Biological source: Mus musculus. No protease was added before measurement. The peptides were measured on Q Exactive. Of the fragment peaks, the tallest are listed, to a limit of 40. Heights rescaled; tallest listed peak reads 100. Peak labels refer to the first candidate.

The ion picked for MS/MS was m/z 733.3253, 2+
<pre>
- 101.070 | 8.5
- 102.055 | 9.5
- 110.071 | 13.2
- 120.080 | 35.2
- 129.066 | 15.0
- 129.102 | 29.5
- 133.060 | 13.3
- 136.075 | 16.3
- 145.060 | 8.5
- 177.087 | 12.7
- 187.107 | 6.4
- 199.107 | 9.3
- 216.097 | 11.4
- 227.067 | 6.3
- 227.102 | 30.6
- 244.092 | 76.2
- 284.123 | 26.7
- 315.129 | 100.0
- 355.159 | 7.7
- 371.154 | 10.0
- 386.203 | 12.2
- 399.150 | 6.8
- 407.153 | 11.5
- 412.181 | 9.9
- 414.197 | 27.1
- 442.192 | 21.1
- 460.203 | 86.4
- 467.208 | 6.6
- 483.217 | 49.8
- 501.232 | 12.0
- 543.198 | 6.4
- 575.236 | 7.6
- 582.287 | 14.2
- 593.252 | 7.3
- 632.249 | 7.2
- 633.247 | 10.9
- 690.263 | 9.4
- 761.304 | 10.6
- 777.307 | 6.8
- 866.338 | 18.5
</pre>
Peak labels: 177.09: y2, 460.20: y5, 575.24: y6, 632.25: y7, 244.09: b2, 315.13: b3, 414.20: b4, 501.23: b5, 442.19: y5-H2O, 761.30: y8-H2O, 227.07: b2-NH3, 483.22: b5-H2O, 582.29: b6-H2O, 216.10: a2, 386.20: a4, 129.07: internal GA, 187.11: internal VS, 199.11: internal PE-CO, 227.10: internal PE, 284.12: internal PEG, 355.16: internal PEGA, 399.15: internal GDPE, 407.15: internal SFGD, 101.07: imm(Q), 102.06: imm(E), 120.08: imm(F)
Putative IDs: {"DQAVSVSFGDPEGAS": "possible", "DQAVSVSFGDPEGSA": "possible"}
Precursor neutral mass: 1464.636 Da